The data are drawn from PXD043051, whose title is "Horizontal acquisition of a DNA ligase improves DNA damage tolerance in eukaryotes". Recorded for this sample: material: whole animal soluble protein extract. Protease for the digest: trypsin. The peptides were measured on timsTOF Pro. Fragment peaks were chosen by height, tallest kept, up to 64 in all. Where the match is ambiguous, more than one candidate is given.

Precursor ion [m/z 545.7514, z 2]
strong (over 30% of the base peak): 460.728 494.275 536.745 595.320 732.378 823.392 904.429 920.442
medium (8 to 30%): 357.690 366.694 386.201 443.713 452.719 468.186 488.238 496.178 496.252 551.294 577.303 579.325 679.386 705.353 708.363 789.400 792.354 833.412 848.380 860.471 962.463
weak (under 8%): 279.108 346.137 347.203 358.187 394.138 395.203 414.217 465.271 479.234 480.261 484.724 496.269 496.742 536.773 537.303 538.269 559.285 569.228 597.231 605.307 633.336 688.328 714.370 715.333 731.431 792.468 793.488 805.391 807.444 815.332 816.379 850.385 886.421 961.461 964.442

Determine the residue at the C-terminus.
That is arginine (R).

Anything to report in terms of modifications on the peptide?
Yes. To report: formylation on S3.

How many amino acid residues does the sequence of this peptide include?
Residue count: 10.

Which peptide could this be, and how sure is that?
1. DAS(fo)GHTFATR [0.90]

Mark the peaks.
y3 +ATR = 347.20 | y4 +F = 494.28 | y5 +T = 595.32 | y6 +H = 732.38 | y6^2+ = 366.69 | y7 +G = 789.40 | y7^2+ = 395.20 | y8 +S(fo) = 904.43 | y8^2+ = 452.72 | y9^2+ +A = 488.24 | b5 = 496.18 | b6 +T = 597.23 | b8 +FA = 815.33 | y5-H2O = 577.30 | y6-H2O = 714.37 | y6-H2O^2+ = 357.69 | y6-NH3^2+ = 358.19 | y7-H2O^2+ = 386.20 | y8-H2O = 886.42 | y8-H2O^2+ = 443.71 | y9-H2O^2+ = 479.23 | a5 = 468.19 | a6 = 569.23 | precursor-H2O^2+ = 536.75

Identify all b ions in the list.
b5, b6 and b8.